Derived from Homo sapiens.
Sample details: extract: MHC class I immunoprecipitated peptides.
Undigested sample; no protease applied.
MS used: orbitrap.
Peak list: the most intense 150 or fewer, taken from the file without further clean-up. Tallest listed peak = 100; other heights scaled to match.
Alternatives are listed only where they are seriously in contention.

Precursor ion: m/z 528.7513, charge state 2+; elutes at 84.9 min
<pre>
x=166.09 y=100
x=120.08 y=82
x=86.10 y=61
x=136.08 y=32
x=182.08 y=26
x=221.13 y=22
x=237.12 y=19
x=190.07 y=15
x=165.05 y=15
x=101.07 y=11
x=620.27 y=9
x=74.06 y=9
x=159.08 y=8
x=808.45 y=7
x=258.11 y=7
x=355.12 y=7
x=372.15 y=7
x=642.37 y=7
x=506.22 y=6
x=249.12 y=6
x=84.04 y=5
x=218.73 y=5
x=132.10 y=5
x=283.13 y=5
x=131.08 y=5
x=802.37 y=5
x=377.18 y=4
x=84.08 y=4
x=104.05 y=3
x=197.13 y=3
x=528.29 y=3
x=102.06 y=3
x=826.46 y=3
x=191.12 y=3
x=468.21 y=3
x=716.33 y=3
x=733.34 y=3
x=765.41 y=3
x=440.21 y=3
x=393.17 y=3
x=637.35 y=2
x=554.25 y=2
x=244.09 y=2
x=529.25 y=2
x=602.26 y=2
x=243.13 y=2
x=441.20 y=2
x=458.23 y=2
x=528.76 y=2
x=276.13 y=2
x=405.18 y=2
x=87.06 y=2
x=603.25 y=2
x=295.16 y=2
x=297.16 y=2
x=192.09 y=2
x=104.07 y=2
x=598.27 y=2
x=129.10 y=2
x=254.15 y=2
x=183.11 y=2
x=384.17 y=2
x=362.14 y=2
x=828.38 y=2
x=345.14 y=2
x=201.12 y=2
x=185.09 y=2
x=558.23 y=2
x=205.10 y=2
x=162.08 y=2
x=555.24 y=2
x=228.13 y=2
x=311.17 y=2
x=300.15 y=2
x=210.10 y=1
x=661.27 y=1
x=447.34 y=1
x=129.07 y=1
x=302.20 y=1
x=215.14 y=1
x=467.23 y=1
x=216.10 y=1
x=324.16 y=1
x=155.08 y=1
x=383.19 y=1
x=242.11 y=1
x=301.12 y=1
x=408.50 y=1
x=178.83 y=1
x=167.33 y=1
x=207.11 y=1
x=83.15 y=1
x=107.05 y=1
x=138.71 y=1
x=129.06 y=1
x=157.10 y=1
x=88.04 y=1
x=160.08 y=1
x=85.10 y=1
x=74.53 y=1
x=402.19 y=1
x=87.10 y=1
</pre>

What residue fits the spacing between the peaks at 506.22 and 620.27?
For a gap of 114.05, the match is asparagine (N), with residue mass 114.04.

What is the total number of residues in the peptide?
It has 9 residues.

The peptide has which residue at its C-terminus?
Phenylalanine (F).

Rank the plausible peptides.
#1 TFQENLSAF, probability 90%

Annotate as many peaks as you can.
74.06 (a(1)); 84.04 (imm. E-H2O); 86.10 (imm. L/I); 87.06 (imm. N); 87.10 (imm. L/I+i); 101.07 (imm. Q); 102.06 (imm. E); 120.08 (imm. F); 131.08 (internal-SA-CO); 159.08 (internal-SA); 160.08 (internal-SA+i); 166.09 (y(1)); 183.11 (internal-LS-H2O); 201.12 (internal-LS); 216.10 (internal-EN-CO); 221.13 (a(2)); 237.12 (y(2)); 244.09 (internal-EN); 249.12 (b(2)); 258.11 (internal-QE); 276.13 (internal-FQ); 324.16 (y(3)); 372.15 (internal-QEN); 377.18 (b(3)); 405.18 (internal-FQE); 506.22 (b(4)); 602.26 (b(5)-H2O); 620.27 (b(5)); 716.33 (b(6)-NH3); 733.34 (b(6)); 802.37 (b(7)-H2O)